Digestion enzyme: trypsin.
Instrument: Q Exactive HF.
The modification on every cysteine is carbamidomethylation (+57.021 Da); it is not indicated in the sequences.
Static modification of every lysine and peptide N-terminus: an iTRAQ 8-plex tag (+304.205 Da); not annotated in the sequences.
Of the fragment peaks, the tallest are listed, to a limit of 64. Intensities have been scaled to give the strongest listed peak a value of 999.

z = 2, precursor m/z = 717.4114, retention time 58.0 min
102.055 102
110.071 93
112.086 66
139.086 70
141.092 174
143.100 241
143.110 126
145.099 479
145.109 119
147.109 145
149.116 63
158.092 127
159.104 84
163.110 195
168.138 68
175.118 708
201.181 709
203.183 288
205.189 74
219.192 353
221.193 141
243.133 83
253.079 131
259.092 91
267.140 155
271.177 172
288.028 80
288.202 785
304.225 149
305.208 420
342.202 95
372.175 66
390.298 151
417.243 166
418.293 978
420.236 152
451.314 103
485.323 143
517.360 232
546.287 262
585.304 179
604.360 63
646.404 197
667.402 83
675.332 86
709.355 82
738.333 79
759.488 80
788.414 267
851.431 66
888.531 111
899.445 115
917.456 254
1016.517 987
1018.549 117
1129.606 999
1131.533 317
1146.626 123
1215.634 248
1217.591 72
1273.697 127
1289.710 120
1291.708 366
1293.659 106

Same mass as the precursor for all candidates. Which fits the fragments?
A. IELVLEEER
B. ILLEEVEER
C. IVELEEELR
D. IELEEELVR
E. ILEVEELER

Final answer: C, IVELEEELR. Counting the matched b and y ions gives 5 for A, 3 for B, 14 for C, 3 for D and 8 for E.

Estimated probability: 0.99
Ions assigned: 102.055 imm(E), 112.086 imm(R-NH3), 158.092 y1-NH3, 175.118 y1, 243.133 int. EL, 259.092 int. EE, 271.177 y2-NH3, 288.202 y2, 342.202 int. VEL, 372.175 int. ELE, 390.298 a1, 417.243 y3, 418.293 b1, 517.360 b2, 546.287 y4, 646.404 b3, 675.332 y5, 759.488 b4, 788.414 y6, 888.531 b5, 899.445 y7-H2O, 917.456 y7, 1016.517 y8, 1146.626 b7